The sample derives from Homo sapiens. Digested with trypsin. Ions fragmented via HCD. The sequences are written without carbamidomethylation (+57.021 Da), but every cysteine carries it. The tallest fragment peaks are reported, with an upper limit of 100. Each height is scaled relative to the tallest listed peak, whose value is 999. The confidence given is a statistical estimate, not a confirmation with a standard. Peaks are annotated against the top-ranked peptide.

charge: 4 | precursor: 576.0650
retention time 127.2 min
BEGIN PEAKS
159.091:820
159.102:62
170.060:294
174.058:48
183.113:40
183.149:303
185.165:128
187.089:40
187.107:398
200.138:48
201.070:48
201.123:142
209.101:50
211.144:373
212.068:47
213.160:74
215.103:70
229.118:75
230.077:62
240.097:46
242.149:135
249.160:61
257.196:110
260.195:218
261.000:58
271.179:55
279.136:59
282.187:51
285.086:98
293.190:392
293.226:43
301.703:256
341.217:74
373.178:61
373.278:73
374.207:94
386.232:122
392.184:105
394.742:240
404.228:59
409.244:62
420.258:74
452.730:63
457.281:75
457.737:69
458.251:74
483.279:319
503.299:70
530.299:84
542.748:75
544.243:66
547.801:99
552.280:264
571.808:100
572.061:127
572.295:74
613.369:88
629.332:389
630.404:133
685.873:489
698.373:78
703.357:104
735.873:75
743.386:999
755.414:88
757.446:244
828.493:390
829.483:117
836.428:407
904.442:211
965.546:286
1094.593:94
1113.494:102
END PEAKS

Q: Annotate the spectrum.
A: 260.195 y2+ +LK; 373.278 y3+ +L; 757.446 y6+ +QQQ; 828.493 y7+ +A; 965.546 y8+ +H; 483.279 y8++; 1094.593 y9+ +E; 547.801 y9++; 629.332 y10++ +Y; 685.873 y11++ +L; 743.386 y12++ +D; 836.428 y13++ +W; 257.196 b2+ +KK; 630.404 b5+ +PLY; 613.369 b5-NH3+; 457.737 b7-NH3++; 571.808 precursor-NH3++++; 183.149 PL-CO internal; 201.123 DL-CO internal; 209.101 HA internal; 211.144 PL internal; 229.118 DL internal; 242.149 QL internal; 374.207 PLY internal; 392.184 DLY internal; 159.091 immonium W; 572.061 precursor-NH3++++ 13C

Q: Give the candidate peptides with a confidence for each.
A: KKPLYWDLYEHAQQQLLK 0.99

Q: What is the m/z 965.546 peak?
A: The peak at m/z 965.546 is assigned to y8+, which represents the last 8 residues (HAQQQLLK), charge 1+.

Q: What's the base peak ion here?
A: Identity of m/z 743.386: y12++ - the last 12 residues (DLYEHAQQQLLK), charge 2+.

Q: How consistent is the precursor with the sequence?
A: The theoretical value, m/z 576.0652, yields a relative error of -0.4 ppm.